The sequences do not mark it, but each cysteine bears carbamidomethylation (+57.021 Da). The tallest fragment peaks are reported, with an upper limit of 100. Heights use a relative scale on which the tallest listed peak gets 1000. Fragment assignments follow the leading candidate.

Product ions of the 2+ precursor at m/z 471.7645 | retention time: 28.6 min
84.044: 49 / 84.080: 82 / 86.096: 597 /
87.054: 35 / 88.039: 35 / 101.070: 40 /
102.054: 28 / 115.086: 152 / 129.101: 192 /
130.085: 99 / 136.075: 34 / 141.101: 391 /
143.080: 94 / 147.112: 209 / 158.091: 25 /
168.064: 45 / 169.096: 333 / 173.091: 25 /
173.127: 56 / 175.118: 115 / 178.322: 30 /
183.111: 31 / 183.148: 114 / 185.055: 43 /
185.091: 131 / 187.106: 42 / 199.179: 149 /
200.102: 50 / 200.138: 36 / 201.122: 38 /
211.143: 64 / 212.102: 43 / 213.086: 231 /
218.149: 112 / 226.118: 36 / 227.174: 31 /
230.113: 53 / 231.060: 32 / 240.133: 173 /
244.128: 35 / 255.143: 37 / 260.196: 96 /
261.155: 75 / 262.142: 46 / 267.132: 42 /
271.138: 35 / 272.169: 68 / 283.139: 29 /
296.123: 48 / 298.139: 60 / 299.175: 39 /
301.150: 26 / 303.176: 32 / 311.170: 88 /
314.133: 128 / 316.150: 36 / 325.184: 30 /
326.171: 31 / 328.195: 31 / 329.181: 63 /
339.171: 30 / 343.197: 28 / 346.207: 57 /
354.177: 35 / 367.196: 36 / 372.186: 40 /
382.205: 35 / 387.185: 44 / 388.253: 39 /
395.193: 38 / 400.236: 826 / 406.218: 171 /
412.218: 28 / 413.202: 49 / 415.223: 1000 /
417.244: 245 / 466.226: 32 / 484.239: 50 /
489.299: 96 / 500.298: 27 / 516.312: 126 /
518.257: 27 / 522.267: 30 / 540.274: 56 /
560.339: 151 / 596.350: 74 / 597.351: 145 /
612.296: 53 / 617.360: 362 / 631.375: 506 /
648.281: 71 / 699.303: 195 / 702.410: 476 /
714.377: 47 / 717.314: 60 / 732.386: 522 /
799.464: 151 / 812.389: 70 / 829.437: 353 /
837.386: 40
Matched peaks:
84.044  imm(Q-NH3)
84.080  imm(K-NH3)
86.096  imm(L/I)
88.039  imm(D)
101.070  imm(Q)
129.101  y1-H2O
130.085  y1-NH3
147.112  y1
183.148  a2
200.138  y2-H2O
201.122  y2-NH3
211.143  b2
218.149  y2
271.138  int AQA
296.123  int PDT-H2O
298.139  int DTV-H2O
314.133  int PDT
316.150  int DTV
326.171  b3
328.195  y3-H2O
329.181  y3-NH3
346.207  y3
387.185  int DTVA
406.218  y8-H2O++
413.202  int PDTV
415.223  y8++
417.244  y4
484.239  int PDTVA
516.312  y5
612.296  int PDTVAQ
617.360  y6
714.377  y7-H2O
732.386  y7
829.437  y8
ID: IPDTVAQAK
Posterior probability: 99%
Elemental formula: C41H71N11O14
Calculated monoisotopic mass: 941.5182 Da
Precursor mass error: -4.0 ppm
Share of listed intensity explained: 45%
Residues the ladder does not order: none

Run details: The sample under study is from Methanococcus maripaludis. Recorded for this sample: material: Strep-Tactin affinity-purified protein complexes. Peptides were generated by digestion with trypsin. Run on Orbitrap Fusion Lumos.